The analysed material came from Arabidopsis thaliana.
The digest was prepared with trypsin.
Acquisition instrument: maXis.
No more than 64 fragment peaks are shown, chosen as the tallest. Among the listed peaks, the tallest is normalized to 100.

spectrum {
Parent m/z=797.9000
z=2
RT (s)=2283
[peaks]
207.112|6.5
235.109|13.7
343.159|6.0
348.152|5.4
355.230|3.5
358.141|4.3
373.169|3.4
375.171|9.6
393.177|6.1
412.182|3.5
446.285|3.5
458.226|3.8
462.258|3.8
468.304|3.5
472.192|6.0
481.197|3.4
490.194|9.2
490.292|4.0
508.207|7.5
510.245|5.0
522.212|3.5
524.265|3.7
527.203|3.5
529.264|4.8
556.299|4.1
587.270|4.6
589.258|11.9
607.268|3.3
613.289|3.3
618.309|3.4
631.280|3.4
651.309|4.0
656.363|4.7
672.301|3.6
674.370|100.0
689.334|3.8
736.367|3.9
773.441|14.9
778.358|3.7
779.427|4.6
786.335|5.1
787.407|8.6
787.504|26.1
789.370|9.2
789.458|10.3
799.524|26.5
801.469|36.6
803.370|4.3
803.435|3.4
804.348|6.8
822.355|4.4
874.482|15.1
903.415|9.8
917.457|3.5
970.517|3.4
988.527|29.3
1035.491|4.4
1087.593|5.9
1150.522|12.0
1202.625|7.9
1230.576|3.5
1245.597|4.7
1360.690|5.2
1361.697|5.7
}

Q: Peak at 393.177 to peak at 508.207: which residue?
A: Peak-to-peak difference 115.030; matches aspartate (D), residue mass 115.027.

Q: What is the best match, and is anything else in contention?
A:
1. SFGTDVNTVPSTIEK: 99%

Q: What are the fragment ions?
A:
m/z 490.292: y(4)
m/z 674.370: y(6)
m/z 773.441: y(7)
m/z 874.482: y(8)
m/z 988.527: y(9)
m/z 1087.593: y(10)
m/z 1202.625: y(11)
m/z 1360.690: y(13)
m/z 235.109: b(2)
m/z 393.177: b(4)
m/z 508.207: b(5)
m/z 607.268: b(6)
m/z 822.355: b(8)
m/z 656.363: y(6)-H2O
m/z 970.517: y(9)-H2O
m/z 375.171: b(4)-H2O
m/z 490.194: b(5)-H2O
m/z 589.258: b(6)-H2O
m/z 804.348: b(8)-H2O
m/z 903.415: b(9)-H2O
m/z 207.112: a(2)
m/z 373.169: internal-GTDV
m/z 1361.697: y(13) isotope

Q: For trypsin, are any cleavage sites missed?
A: None present.

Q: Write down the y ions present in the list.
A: y4, y6, y7, y8, y9, y10, y11 and y13.

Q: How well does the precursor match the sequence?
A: Error -2.0 ppm vs. calculated m/z 797.9016.

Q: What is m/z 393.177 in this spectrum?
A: The ion b(4) accounts for m/z 393.177: the first 4 residues (SFGT), charge 1+.